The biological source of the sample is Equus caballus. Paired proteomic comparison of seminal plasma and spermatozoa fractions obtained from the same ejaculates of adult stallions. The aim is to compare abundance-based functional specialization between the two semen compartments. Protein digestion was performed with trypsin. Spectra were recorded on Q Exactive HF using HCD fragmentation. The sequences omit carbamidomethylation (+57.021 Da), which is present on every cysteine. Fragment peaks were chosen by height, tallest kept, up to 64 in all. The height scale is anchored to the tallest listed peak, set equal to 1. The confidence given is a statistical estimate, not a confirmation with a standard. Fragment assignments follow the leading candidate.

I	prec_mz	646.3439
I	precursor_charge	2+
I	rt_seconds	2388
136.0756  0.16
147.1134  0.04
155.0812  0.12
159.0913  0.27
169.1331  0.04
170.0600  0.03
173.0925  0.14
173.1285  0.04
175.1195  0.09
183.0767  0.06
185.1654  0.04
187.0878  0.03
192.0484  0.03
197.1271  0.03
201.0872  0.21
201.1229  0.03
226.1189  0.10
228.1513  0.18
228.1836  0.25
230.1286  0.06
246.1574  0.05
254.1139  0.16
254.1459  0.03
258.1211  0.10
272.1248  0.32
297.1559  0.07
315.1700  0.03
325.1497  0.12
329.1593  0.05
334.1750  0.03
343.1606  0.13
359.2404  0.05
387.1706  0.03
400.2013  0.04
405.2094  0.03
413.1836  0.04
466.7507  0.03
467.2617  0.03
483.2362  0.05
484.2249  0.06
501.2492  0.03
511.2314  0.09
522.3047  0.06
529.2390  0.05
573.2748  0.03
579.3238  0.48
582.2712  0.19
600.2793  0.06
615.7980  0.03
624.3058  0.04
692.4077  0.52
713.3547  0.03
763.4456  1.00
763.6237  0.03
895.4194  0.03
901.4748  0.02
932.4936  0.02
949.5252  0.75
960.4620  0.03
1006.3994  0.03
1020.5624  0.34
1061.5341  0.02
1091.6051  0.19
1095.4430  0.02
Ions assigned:
- y1 +R, 175.1195
- y2 +A, 246.1574
- y3 +I, 359.2404
- y4 +Y, 522.3047
- y5 +G, 579.3238
- y6 +L, 692.4077
- y7 +A, 763.4456
- y8 +W, 949.5252
- y9 +A, 1020.5624
- y10 +A, 1091.6051
- b2 +EA, 201.0872
- b3 +A, 272.1248
- b4 +A, 343.1606
- b5 +W, 529.2390
- b6 +A, 600.2793
- b7 +L, 713.3547
- y8-NH3, 932.4936
- y8-NH3++, 466.7507
- b2-H2O, 183.0767
- b3-H2O, 254.1139
- b4-H2O, 325.1497
- b5-H2O, 511.2314
- b6-H2O, 582.2712
- a2, 173.0925
- a5, 501.2492
- AAW internal, 329.1593
- LGY internal, 334.1750
- AAAW internal, 400.2013
- imm(Y), 136.0756
- imm(W), 159.0913
Assignment: EAAAWALGYIAR
Confidence: high
Alternative assignments: n/a
Calculated mass: 1290.6721 Da | Error: +0.9 ppm | Bond coverage: 10 of 11 | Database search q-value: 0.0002 | Source protein: Sperm-associated antigen 6 (SPAG6, F6SVJ0) | Species: Equus caballus | Neutral mass: 1290.673 Da | Order not fixed by the main ion series: E1-A2